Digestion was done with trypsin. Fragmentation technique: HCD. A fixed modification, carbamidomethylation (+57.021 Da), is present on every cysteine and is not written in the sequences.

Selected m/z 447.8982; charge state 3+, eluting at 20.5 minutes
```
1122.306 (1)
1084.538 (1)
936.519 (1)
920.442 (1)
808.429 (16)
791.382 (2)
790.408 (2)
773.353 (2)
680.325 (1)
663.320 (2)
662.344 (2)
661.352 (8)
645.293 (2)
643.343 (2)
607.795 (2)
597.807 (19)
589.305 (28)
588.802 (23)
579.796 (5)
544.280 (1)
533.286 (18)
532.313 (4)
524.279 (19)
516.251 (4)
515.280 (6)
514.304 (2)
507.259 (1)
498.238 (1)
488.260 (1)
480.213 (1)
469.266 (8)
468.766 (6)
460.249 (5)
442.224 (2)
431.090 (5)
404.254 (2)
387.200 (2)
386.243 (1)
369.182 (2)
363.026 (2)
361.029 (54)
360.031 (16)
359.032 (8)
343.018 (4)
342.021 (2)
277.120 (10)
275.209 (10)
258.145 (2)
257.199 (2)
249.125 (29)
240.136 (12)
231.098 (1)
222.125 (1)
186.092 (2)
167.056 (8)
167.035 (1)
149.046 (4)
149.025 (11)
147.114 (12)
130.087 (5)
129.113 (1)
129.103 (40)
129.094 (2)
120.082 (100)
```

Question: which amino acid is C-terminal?
K = lysine.

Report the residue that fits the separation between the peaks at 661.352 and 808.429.
The interval measures 147.077 and matches phenylalanine (F), residue mass 147.068.

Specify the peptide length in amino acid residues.
10 amino acid residues.

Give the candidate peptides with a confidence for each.
  FEEKFEQEKK: near certain

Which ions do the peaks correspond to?
imm F: 120.082
y1-H2O: 129.103
y1-NH3: 130.087
y1: 147.114
a2: 249.125
y2-H2O: 257.199
y4-NH3++: 258.145
y2: 275.209
b2: 277.120
y3-H2O: 386.243
y3: 404.254
precursor-NH3+++: 442.224
y7-NH3++: 460.249
y7++: 468.766
y4-H2O: 514.304
y4-NH3: 515.280
b4-H2O: 516.251
y8-H2O++: 524.279
y4: 532.313
y8++: 533.286
y9-H2O++: 588.802
y9-H2O++ isotope: 589.305
y9++: 597.807
y5-H2O: 643.343
y5: 661.352
b5-H2O: 663.320
y6-H2O: 790.408
y6: 808.429
y7: 936.519

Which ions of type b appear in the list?
b2.